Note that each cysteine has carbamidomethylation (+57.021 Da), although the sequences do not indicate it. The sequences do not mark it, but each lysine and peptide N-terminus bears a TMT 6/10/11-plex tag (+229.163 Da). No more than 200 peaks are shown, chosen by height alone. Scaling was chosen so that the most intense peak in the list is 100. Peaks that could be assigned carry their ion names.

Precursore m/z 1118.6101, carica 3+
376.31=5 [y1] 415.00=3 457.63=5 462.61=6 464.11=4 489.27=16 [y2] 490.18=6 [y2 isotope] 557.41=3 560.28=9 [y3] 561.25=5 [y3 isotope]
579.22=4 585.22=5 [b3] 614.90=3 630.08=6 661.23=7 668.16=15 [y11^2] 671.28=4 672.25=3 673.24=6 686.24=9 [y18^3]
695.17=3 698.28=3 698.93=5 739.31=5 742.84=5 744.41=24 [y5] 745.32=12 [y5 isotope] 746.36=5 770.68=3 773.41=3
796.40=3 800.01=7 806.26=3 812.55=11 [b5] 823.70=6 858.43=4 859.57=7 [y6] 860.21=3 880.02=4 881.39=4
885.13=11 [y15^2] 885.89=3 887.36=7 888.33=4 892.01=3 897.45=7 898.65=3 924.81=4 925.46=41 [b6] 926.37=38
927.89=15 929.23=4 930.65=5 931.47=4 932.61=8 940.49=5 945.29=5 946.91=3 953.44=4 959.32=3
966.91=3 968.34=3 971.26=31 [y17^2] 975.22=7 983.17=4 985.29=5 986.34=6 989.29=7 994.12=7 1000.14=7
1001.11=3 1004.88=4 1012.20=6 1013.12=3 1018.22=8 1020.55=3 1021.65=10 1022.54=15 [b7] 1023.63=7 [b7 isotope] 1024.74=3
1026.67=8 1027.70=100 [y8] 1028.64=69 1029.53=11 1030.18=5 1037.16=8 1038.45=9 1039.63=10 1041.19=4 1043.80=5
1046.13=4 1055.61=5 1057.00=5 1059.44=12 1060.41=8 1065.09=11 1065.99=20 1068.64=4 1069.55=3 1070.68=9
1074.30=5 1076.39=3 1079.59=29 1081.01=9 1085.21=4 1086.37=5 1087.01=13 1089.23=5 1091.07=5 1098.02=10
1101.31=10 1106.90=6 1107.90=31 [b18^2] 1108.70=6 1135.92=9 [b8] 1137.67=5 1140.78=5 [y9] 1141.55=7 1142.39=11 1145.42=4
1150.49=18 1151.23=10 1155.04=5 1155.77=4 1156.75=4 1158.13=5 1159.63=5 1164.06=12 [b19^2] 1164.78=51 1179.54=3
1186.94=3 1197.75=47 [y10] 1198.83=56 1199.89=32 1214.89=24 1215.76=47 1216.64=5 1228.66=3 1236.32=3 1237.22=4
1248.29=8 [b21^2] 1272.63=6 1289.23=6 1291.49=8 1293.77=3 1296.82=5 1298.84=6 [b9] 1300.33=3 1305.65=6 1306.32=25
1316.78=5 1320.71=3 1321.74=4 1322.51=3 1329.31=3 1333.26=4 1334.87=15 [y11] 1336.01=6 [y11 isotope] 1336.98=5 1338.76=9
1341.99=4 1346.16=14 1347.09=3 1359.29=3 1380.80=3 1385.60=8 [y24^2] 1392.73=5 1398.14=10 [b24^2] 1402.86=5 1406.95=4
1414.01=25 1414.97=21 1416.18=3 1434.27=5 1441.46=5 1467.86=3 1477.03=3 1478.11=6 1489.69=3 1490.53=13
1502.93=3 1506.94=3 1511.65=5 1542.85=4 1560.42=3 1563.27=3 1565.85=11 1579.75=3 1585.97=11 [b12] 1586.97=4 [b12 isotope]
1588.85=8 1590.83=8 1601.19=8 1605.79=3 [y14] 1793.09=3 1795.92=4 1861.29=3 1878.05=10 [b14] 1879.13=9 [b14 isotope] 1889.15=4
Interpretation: LNQLNLPLYDGDYEAAHGLPADAIALK - firm
Modifications: only the fixed ones
Chemical formula: C147[13C]8H243N35[15N]2O45
Calculated mass: 3352.8073 Da
Matched intensity: 29%
Cleavages seen: 19 of 26
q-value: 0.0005
Source protein: NADPH-dependent oxidoreductase (PAPYR_896, A0ABQ8UXJ1)
Location: 40-66
Taxon: Paratrimastix pyriformis
Neutral mass: 3352.808 Da
Residues whose order the peaks leave open: L1-Q3, L4-N5, G11-D12, P20-A21, A23-I24

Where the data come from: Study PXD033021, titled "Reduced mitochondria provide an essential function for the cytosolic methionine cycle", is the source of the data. The sample was taken from Paratrimastix pyriformis. The sample: material: cells; tmt channels: differential centrifugation subcellular fractions (LOPIT). Protein digestion was performed with trypsin. Fragmentation: CID; instrument: Orbitrap Fusion. Fragment tolerance: 0.5 m/z.